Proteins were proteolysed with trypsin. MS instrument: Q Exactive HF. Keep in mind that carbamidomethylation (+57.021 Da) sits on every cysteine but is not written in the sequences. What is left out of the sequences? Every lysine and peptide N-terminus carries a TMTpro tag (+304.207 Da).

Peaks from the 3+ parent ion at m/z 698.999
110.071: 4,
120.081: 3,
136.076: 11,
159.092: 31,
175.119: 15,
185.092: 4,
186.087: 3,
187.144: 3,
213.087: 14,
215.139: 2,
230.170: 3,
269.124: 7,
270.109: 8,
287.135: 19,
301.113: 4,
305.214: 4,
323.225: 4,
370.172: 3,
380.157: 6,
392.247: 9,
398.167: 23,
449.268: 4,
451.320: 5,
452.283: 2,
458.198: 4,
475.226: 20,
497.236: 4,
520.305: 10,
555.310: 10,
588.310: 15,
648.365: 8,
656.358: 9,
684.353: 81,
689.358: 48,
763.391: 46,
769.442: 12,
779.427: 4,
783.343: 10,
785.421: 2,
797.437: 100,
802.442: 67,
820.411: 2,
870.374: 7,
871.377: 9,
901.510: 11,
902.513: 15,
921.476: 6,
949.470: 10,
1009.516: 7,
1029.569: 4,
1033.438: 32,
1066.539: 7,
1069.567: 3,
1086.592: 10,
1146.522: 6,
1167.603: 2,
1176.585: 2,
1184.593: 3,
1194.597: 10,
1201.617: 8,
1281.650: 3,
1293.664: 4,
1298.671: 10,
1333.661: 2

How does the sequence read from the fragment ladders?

Converting the precursor at m/z 698.999 (3+) to neutral mass gives 2093.975 Da.

Start at 19.018 (water plus a proton) and follow the y series from the C-terminus:
y1 175.119: +156.101 = R
y? 783.343: +608.224 = residues left unassigned
y? 870.374: +87.031 = S
y? 1033.438: +163.064 = Y
y? 1146.522: +113.084 = L/I
Final y -> MH+: 948.46 = residues left unassigned

Starting from a proton (1.007), the b series reads from the N-terminus:
b1 392.247: +391.240 = S with the terminal +304.21
b2 449.268: +57.021 = G
b3 520.305: +71.037 = A
b4 648.365: +128.060 = Q
b5 763.391: +115.026 = D
b6 949.470: +186.079 = W

Combined: SGAQDWLYS{608.224}R. These steps give only the mass of each gap. Any L could be I.

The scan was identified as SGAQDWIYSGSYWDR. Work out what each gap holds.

- GSYWD: calculated 608.223, observed 608.224
Total: 2093.977 Da calculated, 2093.975 Da from the precursor.

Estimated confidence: almost certain
Ions assigned:
ion	m/z
imm Y	136.076
imm W	159.092
y1+	175.119
whole tag	305.214
b1+	392.247
b2+	449.268
b3+	520.305
b4+	648.365
b5+	763.391
y6+	783.343
y7+	870.374
a6+	921.476
b6+	949.470
y8+	1033.438
y9+	1146.522